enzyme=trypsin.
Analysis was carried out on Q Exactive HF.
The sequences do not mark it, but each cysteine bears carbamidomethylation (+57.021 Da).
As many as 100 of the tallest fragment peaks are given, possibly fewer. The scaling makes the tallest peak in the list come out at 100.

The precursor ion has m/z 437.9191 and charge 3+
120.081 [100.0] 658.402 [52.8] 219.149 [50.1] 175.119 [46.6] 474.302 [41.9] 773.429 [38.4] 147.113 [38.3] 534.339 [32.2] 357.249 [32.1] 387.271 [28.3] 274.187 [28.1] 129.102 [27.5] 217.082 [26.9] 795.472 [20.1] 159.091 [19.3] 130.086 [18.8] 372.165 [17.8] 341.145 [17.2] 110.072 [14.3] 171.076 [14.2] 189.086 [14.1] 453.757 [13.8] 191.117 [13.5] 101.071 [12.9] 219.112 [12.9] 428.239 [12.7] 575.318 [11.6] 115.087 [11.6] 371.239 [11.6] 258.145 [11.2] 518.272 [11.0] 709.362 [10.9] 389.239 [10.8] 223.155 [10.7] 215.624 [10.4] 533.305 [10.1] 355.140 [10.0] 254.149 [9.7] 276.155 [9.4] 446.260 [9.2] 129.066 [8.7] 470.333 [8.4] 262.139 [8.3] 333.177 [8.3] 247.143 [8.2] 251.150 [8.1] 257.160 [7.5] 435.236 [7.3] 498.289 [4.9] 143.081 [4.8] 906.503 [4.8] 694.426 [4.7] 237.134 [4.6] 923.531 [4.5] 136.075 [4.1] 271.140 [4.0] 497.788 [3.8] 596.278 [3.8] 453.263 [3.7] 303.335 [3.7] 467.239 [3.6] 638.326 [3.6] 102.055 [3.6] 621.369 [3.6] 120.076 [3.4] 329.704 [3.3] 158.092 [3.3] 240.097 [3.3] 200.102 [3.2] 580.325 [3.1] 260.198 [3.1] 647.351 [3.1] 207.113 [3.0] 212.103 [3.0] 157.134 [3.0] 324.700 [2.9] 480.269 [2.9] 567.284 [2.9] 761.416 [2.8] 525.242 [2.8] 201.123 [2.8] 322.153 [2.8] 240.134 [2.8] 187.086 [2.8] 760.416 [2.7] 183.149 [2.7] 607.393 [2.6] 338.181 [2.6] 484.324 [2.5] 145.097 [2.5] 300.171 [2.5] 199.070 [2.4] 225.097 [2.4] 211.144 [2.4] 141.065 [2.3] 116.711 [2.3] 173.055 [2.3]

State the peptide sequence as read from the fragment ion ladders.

The neutral mass calculated from the precursor m/z 437.9191 and charge 3+ is 1310.735 Da.

y-ion series, C-terminus onward, starting at 19.018 (water plus a proton):
y1 147.113: +128.095 = K
y2 260.198: +113.085 = L/I
y3 357.249: +97.051 = P
y4 470.333: +113.084 = L/I
y5 607.393: +137.060 = H
y6 694.426: +87.033 = S
y7 795.472: +101.046 = T
y8 923.531: +128.059 = Q
From the last y ion to the whole peptide (MH+): 388.21 = an unassigned stretch

So far the sequence reads <388.21>QTSHLPLK, with masses in place of the unread parts. Read L as L or I.

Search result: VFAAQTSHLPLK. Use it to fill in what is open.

- VFAA: calculated 388.211, observed 388.21
Whole peptide: calculated 1310.735 Da, measured 1310.735.

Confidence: 99%
Assigned peaks:
y1: 147.113
y2: 260.198
y3: 357.249
y4: 470.333
y5: 607.393
y6: 694.426
y7: 795.472
y8: 923.531
y9++: 497.788
y10++: 533.305
b2: 247.143
y1-H2O: 129.102
y1-NH3: 130.086
y7-H2O++: 389.239
y8-NH3: 906.503
y8-H2O++: 453.263
y8-NH3++: 453.757
b3-H2O: 300.171
b10-NH3++: 518.272
a2: 219.149
internal AAQ: 271.140
internal SHL: 338.181
internal SHLP: 435.236
Imm-Q: 101.071
Imm-H: 110.072
Imm-F: 120.081